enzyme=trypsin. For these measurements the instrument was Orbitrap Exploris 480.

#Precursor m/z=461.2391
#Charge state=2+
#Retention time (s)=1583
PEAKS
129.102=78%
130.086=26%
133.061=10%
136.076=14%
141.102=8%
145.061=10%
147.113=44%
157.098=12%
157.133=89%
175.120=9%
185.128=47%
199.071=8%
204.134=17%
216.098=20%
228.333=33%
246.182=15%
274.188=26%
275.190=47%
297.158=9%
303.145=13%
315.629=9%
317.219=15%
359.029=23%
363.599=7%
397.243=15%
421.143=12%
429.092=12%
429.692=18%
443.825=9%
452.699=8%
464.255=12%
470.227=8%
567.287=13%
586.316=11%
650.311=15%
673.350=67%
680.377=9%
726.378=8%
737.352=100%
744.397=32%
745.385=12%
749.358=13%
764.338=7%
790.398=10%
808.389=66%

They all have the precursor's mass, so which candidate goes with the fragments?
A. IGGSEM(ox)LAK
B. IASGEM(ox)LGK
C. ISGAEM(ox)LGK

B, IASGEM(ox)LGK. Matched fragment ions of the b and y series: 2 for A, 7 for B and 5 for C.

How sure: 99%
Peaks accounted for:
737.35 → y(7)
157.13 → a(2)
129.10 → y(1)-H2O
673.35 → y(7)-CH4SO
808.39 → y(8)
185.13 → b(2)
147.11 → y(1)
130.09 → y(1)-NH3
216.10 → internal-ASG
204.13 → y(2)
317.22 → y(3)
421.14 → internal-SGEM(ox)
464.26 → y(4)
145.06 → internal-SG